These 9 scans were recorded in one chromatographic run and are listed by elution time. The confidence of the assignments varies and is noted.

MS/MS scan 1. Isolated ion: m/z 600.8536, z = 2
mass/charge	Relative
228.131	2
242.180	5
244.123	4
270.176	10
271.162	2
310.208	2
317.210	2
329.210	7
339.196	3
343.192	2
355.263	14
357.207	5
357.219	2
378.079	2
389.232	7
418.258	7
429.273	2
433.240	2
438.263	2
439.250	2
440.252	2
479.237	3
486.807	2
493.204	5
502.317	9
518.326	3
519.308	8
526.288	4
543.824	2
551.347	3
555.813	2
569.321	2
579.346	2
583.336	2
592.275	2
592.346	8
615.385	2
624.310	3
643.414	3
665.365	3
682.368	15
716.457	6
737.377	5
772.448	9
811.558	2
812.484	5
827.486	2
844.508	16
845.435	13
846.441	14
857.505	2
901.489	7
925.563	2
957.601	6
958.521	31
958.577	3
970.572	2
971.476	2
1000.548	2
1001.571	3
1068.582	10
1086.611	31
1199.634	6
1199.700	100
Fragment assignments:
y3 +LGK 317.210
y4 +T 418.258
y5 +T 519.308
y6 +Y 682.368
y7 +Y 845.435
y8 +I 958.521
y9 +K 1086.611
b2 +IK 242.180
b3 +I 355.263
b4 +Y 518.326
y9-H2O 1068.582
b7-H2O²⁺ 433.240
y7 isotope 846.441
Peptide candidates:
1. IKIYYTTLGK as its M+1 isotope	secure
Modified residues: none | Observed mass: 1199.693 Da (M+1 peak)

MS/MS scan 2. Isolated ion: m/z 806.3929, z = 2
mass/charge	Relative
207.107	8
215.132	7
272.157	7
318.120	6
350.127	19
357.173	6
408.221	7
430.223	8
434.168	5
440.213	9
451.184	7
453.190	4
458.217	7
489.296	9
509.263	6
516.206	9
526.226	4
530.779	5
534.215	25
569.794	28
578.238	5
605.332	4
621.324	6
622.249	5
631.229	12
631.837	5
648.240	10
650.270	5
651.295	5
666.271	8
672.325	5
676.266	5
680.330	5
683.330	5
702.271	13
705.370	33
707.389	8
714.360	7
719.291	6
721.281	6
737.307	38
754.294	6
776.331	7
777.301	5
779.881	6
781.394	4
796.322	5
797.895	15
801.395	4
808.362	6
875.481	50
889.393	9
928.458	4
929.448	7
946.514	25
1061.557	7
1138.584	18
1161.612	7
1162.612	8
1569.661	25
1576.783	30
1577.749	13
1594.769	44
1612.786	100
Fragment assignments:
y5 489.296
y7 +TD 705.370
y9 +GL 875.481
y10 +A 946.514
y11²⁺ +N 530.779
y12 +T 1161.612
y13²⁺ +T 631.837
b4 451.184
b6 +TN 666.271
b7 +A 737.307
y14-H2O²⁺ 680.330
b5-H2O 534.215
b7-H2O 719.291
b8-H2O 776.331
b8-NH3 777.301
b9-H2O 889.393
precursor-NH3²⁺ 797.895
int(GLT) 272.157
y12 isotope 1162.612
Peptide candidates:
1. SFDTTNAGLTDTLAGK	probable
Modified residues: none | Mass error: -4.7 ppm | Observed mass: 1610.771 Da

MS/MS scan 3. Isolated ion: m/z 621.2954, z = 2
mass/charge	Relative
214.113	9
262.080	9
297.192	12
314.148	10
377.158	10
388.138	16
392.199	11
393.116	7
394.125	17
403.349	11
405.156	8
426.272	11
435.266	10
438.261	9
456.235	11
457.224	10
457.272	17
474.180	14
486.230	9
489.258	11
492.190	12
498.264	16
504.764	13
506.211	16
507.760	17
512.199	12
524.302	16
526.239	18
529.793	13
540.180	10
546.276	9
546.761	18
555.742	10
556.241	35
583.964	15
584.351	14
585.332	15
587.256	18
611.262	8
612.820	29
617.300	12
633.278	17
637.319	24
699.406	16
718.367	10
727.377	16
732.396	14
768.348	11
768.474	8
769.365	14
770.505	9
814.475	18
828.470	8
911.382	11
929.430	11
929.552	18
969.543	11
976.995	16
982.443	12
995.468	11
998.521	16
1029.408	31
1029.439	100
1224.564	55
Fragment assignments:
y5 637.319
y6 +M 768.348
y8 +TC(+57.02) 1029.439
b6 718.367
y7-NH3 911.382
y8-H2O²⁺ 506.211
y9-H2O²⁺ 555.742
y9-NH3²⁺ 556.241
b4-H2O 456.235
b9-NH3²⁺ 546.276
int(MIF) 392.199
Peptide candidates:
1. IVTC(+57.02)MIFKDD	favoured
Observed mass: 1240.576 Da

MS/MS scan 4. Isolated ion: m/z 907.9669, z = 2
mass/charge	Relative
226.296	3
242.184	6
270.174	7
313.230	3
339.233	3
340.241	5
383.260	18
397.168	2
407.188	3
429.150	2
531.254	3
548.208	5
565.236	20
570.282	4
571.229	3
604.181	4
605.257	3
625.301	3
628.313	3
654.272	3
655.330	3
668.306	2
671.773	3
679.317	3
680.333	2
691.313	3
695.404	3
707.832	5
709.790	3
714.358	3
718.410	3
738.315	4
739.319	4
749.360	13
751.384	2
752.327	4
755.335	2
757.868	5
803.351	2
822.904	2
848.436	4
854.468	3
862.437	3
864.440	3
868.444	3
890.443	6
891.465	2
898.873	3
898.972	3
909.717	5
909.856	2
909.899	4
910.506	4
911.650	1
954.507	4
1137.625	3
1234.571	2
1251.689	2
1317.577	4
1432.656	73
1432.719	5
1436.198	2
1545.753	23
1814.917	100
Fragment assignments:
y4 565.236
y6 +AI 749.360
y7 +L 862.437
y10 +NEE 1234.571
y11²⁺ +T 668.306
y12 +P 1432.656
y13 +I 1545.753
y14²⁺ +V 822.904
b3 +VAV 270.174
b4 +I 383.260
b7 +PTN 695.404
b11 1137.625
b15²⁺ 848.436
y4-NH3 548.208
y11-H2O 1317.577
y12-H2O²⁺ 707.832
a3 242.184
precursor-H2O²⁺ 898.972
precursor 1814.917
int(PTNEE) 571.229
Peptide candidates:
1. VAVIPTNEELAIC(+57.02)RET	secure
Modified residues: carbamidomethylation on C13 | Mass error: -2.8 ppm | Observed mass: 1813.919 Da

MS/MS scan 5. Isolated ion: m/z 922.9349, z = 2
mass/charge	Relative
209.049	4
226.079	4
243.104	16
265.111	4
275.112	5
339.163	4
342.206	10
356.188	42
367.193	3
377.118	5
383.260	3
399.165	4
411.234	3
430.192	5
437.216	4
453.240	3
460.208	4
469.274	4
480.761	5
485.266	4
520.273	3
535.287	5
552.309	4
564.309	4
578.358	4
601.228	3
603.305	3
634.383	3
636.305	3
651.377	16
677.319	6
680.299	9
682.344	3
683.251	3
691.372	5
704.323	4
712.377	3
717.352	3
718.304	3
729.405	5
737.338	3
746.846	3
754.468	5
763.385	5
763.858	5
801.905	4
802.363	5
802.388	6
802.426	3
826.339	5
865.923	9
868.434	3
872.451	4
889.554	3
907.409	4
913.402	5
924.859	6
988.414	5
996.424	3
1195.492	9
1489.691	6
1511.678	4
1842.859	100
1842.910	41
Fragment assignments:
y5 680.299
y13 1489.691
y15²⁺ +QL 865.923
b2 +NQ 243.104
b3 +L 356.188
b4 +P 453.240
b5 +V 552.309
b6 +V 651.377
b8 +GC(+57.02) 868.434
b2-NH3 226.079
b3-NH3 339.163
b5-NH3 535.287
b7-NH3 691.372
Peptide candidates:
1. NQLPVVGC(+57.02)APEWMSEK	secure
Modified residues: carbamidomethylation on C8 | Mass error: -2.4 ppm | Observed mass: 1843.855 Da

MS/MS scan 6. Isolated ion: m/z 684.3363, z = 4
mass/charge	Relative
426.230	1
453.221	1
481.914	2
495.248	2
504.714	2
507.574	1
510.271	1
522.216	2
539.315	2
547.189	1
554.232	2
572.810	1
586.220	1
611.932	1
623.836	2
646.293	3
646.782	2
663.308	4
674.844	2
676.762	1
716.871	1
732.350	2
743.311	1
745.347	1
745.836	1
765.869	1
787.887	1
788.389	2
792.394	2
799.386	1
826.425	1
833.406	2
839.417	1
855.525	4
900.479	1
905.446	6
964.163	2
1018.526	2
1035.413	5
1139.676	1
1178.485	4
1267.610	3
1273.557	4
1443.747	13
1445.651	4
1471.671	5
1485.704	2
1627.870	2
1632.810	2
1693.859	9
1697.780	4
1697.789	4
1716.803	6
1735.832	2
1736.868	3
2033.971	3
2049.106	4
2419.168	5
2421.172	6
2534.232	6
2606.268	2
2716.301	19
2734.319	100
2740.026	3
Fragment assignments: nothing assigned
Peptide candidates: unknown
Observed mass: 2733.316 Da

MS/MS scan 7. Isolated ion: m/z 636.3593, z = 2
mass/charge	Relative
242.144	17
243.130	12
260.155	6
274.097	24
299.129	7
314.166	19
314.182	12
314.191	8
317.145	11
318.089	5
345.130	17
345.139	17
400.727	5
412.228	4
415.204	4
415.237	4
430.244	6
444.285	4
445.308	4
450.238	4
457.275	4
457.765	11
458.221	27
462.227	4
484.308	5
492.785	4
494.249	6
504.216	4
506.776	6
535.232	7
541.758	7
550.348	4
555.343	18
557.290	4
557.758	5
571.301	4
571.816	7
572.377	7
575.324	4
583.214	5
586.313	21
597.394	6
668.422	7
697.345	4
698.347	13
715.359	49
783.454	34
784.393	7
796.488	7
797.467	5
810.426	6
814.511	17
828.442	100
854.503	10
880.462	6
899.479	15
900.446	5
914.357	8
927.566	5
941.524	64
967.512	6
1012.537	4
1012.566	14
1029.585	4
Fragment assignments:
y4 444.285
y7 +KEI 814.511
b4 345.139
b5 +L 458.221
b6 +K 586.313
b7 +E 715.359
b8 +I 828.442
b9 +I 941.524
b10 +A 1012.566
y2-NH3 243.130
y3-NH3 314.166
y7-H2O 796.488
y7-NH3 797.467
b7-H2O 697.345
b8-H2O 810.426
a4 317.145
int(LKEI) 484.308
Peptide candidates:
1. SADALKEIIAQI	secure
Modified residues: none | Mass error: -7.2 ppm | Observed mass: 1270.704 Da

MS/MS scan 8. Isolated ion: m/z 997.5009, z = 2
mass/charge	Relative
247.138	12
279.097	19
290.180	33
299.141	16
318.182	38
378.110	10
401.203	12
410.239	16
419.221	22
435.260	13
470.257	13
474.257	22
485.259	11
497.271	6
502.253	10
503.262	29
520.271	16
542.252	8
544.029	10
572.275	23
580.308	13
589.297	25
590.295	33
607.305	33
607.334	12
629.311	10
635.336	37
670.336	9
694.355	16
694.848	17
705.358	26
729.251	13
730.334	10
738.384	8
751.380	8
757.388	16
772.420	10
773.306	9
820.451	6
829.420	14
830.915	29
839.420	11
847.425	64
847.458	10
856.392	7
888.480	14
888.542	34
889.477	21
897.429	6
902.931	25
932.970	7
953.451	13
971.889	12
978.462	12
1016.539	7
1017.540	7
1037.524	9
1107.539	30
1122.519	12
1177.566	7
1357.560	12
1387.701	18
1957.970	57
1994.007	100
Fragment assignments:
y7 847.425
y8 +M 978.462
y10 +AQ 1177.566
y10²⁺ 589.297
y12 +PI 1387.701
y12²⁺ 694.355
b2 +(+57.02)-FI 318.182
b3 +T 419.221
b4 +T 520.271
b5 +S 607.305
b8 +PIA 888.480
b9 +Q 1016.539
y7-H2O 829.420
precursor 1994.007
int(PIAQ) 410.239
b9 isotope 1017.540
Peptide candidates:
1. (+57.02)-FITTSPIAQMPDAEFIR	favoured
Observed mass: 1992.987 Da

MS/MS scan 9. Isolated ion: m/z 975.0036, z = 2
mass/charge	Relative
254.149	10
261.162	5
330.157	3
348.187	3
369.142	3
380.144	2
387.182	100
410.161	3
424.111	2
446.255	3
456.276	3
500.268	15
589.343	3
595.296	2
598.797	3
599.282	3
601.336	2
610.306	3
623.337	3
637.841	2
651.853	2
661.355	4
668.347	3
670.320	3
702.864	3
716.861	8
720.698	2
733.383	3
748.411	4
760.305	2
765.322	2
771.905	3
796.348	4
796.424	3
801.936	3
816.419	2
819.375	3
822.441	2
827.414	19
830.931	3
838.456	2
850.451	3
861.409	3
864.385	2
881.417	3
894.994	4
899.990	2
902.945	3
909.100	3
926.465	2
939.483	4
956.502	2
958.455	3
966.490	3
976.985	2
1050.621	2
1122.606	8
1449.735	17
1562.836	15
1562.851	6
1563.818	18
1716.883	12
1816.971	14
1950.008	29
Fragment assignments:
y4 387.182
y5 +L 500.268
y8 +PTE 827.414
y9 +V 926.465
b9 1122.606
b12 +PTE 1449.735
b13 +L 1562.836
b15 +PG 1716.883
b11-H2O²⁺ 651.853
b12-NH3²⁺ 716.861
b15-NH3²⁺ 850.451
b16-NH3²⁺ 899.990
precursor-NH3²⁺ 966.490
int(PGV) 254.149
Peptide candidates:
1. KIPFFNFEVPTELPGVD	uncertain
Observed mass: 1947.993 Da

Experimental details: Enzymatic digestion was performed using trypsin.